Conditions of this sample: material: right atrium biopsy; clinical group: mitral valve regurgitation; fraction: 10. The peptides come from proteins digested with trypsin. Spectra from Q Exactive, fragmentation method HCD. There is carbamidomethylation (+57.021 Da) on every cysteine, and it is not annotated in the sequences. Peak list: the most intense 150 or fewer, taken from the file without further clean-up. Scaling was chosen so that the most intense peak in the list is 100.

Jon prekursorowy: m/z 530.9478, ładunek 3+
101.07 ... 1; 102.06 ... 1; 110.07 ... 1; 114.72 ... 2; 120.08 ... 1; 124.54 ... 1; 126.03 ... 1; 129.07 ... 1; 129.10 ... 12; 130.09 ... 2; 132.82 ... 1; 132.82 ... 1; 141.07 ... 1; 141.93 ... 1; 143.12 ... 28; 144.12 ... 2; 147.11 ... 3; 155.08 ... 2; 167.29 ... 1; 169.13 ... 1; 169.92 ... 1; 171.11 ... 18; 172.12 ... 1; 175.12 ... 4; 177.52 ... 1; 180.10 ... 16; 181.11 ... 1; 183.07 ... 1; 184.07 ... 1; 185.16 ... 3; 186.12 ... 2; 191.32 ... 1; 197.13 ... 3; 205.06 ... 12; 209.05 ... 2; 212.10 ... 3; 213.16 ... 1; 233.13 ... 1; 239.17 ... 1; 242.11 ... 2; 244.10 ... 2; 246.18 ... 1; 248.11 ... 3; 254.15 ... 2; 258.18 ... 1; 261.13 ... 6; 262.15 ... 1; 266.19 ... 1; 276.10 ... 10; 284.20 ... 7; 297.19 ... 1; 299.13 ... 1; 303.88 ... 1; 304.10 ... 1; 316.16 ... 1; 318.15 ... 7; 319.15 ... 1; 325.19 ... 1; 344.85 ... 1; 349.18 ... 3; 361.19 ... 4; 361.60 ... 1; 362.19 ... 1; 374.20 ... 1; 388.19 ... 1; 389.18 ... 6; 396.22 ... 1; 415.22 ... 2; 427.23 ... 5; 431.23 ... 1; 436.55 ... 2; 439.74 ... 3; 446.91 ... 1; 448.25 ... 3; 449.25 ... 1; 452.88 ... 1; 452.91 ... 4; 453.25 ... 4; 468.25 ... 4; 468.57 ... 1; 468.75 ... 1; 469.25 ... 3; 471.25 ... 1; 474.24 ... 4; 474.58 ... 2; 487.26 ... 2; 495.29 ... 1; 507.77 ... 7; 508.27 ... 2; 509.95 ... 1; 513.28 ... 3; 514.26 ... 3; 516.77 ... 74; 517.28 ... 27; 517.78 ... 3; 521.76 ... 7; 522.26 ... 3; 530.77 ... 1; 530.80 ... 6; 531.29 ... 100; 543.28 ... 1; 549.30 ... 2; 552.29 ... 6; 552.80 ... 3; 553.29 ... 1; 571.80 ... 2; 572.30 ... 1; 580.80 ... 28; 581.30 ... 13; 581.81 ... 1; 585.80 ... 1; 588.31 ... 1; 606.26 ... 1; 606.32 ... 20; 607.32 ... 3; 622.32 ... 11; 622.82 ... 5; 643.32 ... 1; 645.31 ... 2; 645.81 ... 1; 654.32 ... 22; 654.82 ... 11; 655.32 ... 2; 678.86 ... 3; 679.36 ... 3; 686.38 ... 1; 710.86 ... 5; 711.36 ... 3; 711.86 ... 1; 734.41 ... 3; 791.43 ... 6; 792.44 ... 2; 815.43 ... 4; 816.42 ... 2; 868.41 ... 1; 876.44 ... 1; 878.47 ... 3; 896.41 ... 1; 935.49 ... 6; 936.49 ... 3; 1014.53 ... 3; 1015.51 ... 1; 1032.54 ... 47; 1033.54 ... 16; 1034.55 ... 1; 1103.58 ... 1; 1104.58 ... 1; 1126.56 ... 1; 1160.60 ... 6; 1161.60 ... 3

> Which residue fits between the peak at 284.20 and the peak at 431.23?
The gap is 147.03, which matches methionine (M) with oxidation, residue mass 147.04.

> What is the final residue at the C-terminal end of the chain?
Arginine (R)

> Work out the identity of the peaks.
int GA-CO 101.07
int GA 129.07
a_2 143.12
a_2 isotope 144.12
int PG 155.08
b_2 171.11
b_2 isotope 172.12
y_1 175.12
int VI-CO 185.16
int GK 186.12
int M[Oxidation]G 205.06
int VI 213.16
int IM[Oxidation]-CO 233.13
int PGS 242.11
int IM[Oxidation] 261.13
y_2 262.15
b_3-H2O 266.19
int M[Oxidation]GA 276.10
b_3 284.20
int PGSG 299.13
int IM[Oxidation]G 318.15
int IM[Oxidation]G isotope 319.15
y_3 349.18
int IM[Oxidation]GA 389.18
y_8++ 396.22
int PGSGK 427.23
b_4 431.23
y_14+++ 436.55
y_9++ 439.74
y_4 448.25
y_4 isotope 449.25
y_10++ 468.25
y_10++ isotope 468.75
y_15+++ 474.24
y_15+++ isotope 474.58
b_6-CH4SO 495.29
y_11-H2O++ 507.77
y_11++ 516.77
y_11++ isotope 517.28
y_11++ 2nd isotope 517.78
y_12-H2O++ 543.28
y_5 549.30
y_12++ 552.29
y_12++ isotope 552.80
y_12++ 2nd isotope 553.29
y_13-H2O++ 571.80
y_13-H2O++ isotope 572.30
y_13++ 580.80
y_13++ isotope 581.30
y_13++ 2nd isotope 581.81
y_6-H2O 588.31
y_6 606.32
y_6 isotope 607.32
y_14-CH4SO++ 622.32
y_14-CH4SO++ isotope 622.82
y_14-H2O++ 645.31
y_14-H2O++ isotope 645.81
y_14++ 654.32
y_14++ isotope 654.82
y_14++ 2nd isotope 655.32
y_15-CH4SO++ 678.86
y_15-CH4SO++ isotope 679.36
y_15++ 710.86
y_15++ isotope 711.36
y_15++ 2nd isotope 711.86
y_7 734.41
y_8 791.43
y_8 isotope 792.44
y_9 878.47
y_10 935.49
y_10 isotope 936.49
y_11-H2O 1014.53
y_11-NH3 1015.51
y_11 1032.54
y_11 isotope 1033.54
y_11 2nd isotope 1034.55
y_12 1103.58
y_12 isotope 1104.58
b_13-NH3 1126.56
y_13 1160.60
y_13 isotope 1161.60

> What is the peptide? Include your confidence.
AVIM[Oxidation]GAPGSGKGTVSSR - 0.99